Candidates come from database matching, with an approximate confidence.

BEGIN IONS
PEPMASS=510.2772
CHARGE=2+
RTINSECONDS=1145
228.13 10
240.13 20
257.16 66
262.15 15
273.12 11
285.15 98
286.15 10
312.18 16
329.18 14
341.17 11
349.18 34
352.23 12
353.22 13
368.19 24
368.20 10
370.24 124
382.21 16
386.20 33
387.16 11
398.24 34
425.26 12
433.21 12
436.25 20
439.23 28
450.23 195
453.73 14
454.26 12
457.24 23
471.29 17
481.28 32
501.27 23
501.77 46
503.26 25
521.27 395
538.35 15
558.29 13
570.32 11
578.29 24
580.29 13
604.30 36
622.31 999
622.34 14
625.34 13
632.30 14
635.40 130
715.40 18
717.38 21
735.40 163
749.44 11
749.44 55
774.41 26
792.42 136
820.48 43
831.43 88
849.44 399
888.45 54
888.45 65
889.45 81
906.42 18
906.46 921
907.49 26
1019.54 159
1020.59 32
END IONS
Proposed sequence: IGGGLTATSSR
Confidence: near certain
Molecular formula: C41H74N14O16
Error: -0.9 ppm
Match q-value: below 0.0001
Fragment assignments:
y2	262.15
y3	349.18
y4	450.23
y5	521.27
y6	622.31
y7	735.40
y7^2	368.20
y8	792.42
y9	849.44
y10	906.46
y10^2	453.73
b3	228.13
b4	285.15
b5	398.24
b7	570.32
y5-H2O	503.26
y7-H2O	717.38
y8-H2O	774.41
y9-H2O	831.43
y10-H2O	888.45
b6-H2O	481.28
a4	257.16
a5	370.24
p-H2O^2	501.27
p	1019.54

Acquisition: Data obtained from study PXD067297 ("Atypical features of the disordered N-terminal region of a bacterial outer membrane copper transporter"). Species of origin: Caulobacter vibrioides NA1000. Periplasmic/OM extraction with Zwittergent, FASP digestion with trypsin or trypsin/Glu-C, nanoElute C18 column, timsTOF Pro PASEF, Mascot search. Sample conditions: strain: NA1000; medium: PYE. For digestion, trypsin was used. The instrument was timsTOF Pro.